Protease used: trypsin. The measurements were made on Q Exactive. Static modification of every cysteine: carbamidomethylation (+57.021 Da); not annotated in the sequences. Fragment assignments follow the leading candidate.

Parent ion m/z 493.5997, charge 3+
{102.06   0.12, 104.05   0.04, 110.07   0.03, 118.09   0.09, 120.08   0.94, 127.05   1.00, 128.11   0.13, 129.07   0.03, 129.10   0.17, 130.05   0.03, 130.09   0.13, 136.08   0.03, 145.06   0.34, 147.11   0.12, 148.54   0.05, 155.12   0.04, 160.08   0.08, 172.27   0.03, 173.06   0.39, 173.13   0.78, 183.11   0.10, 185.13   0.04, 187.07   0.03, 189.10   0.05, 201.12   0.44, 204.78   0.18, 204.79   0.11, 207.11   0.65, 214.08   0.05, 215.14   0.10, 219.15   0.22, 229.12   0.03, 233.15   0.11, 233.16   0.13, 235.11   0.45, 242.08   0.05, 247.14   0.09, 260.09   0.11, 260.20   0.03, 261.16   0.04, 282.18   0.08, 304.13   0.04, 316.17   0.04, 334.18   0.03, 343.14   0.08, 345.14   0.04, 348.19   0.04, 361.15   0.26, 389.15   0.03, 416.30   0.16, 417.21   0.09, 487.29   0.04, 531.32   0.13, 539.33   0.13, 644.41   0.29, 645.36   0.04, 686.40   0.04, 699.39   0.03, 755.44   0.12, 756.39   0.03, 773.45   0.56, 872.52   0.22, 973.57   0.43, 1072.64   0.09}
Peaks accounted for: [(147.11, "y1 +K"), (260.20, "y2 +L"), (416.30, "y3 +R"), (531.32, "y4 +D"), (644.41, "y5 +L"), (773.45, "y6 +E"), (872.52, "y7 +V"), (973.57, "y8 +T"), (487.29, "y8 2+"), (1072.64, "y9 +V"), (173.06, "b2 +GD"), (260.09, "b3 +S"), (129.10, "y1-H2O"), (130.09, "y1-NH3"), (755.44, "y6-H2O"), (645.36, "y11-NH3 2+"), (242.08, "b3-H2O"), (389.15, "b4-H2O"), (145.06, "a2"), (316.17, "SFV-H2O internal"), (334.18, "SFV internal"), (348.19, "FVT internal"), (102.06, "imm E"), (120.08, "imm F")]
Call: GDSFVTVELDRLK
Probability correct: 99%
PTMs: none; Formula: C65H107N17O22; Calculated mass: 1477.7777 Da; Matched intensity: 43%; Bonds covered: 11 of 12